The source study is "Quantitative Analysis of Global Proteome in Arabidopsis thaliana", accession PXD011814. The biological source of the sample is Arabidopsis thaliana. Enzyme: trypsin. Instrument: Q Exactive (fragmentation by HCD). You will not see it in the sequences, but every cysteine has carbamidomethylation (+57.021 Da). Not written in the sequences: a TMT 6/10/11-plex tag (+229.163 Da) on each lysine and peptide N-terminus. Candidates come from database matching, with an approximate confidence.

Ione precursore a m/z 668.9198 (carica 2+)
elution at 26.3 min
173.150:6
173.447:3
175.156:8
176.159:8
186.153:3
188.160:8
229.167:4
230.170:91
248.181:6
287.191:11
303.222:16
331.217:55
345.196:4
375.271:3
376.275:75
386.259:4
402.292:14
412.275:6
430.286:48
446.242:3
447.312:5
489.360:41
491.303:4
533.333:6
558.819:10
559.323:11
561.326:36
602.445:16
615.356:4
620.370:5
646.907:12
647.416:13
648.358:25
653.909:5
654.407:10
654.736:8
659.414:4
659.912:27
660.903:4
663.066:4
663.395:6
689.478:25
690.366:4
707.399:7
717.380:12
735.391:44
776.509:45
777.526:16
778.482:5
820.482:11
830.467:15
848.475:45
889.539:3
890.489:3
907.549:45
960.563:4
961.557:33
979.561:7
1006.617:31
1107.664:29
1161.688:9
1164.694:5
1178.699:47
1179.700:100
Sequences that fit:
  TVMSSIIK - 0.99
Elemental formula: C54[13C]8H111N11[15N]2O16S
Precursor error: +3.7 ppm
Bonds covered: 7 of 7
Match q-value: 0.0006
Peaks accounted for: y1 (376.28), y2 (489.36), y3 (602.45), y4 (689.48), y5 (776.51), y6 (907.55), y7 (1006.62), b1 (331.22), b2 (430.29), b3 (561.33), b4 (648.36), b5 (735.39), b6 (848.48), b7 (961.56), y6-H2O (889.54), b2-H2O (412.28), b5-H2O (717.38), b6-H2O (830.47), a1 (303.22), a2 (402.29), a3 (533.33), a5 (707.40), a6 (820.48), prec-H2O^2 (659.91), tag ion (230.17)